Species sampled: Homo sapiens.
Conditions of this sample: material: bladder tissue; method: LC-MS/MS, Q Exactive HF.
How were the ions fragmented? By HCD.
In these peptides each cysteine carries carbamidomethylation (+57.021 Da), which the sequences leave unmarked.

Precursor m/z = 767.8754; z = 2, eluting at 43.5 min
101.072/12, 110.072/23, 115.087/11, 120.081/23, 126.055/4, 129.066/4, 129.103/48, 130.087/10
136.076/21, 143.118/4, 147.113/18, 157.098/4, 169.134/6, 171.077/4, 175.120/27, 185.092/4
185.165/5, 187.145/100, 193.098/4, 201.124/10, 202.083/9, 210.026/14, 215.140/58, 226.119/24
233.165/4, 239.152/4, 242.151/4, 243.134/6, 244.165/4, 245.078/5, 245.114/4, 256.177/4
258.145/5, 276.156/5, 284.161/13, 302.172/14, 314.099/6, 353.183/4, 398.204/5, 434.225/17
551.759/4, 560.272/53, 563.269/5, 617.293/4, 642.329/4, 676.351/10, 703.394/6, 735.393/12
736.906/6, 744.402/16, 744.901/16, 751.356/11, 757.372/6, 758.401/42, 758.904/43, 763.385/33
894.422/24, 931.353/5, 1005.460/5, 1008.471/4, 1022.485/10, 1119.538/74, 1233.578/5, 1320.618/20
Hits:
* TLSNPQMSLEGTEK: firm, 99%
Chemical formula: C63H107N17O25S
Monoisotopic mass: 1533.7345 Da
Error: +1.2 ppm
Share of listed intensity explained: 62%
Protein: ETS-related transcription factor Elf-3 (ELF3, P78545)
Organism: Homo sapiens
Assigned peaks: {"187.145": "a2", "1119.538": "y10", "215.140": "b2", "560.272": "y10^2", "129.103": "y1-H2O", "763.385": "y7", "226.119": "internal PQ", "894.422": "y8", "1320.618": "y12", "147.113": "y1", "434.225": "y4", "302.172": "b3", "284.161": "b3-H2O", "101.072": "imm. Q", "1022.485": "y9", "130.087": "y1-NH3", "201.124": "internal LS", "676.351": "y6", "202.083": "internal SN", "243.134": "internal LE", "563.269": "y5", "1005.460": "y9-NH3", "258.145": "y2-H2O", "276.156": "y2", "1233.578": "y11", "398.204": "b4-H2O", "551.759": "y10-NH3^2", "617.293": "y11^2"}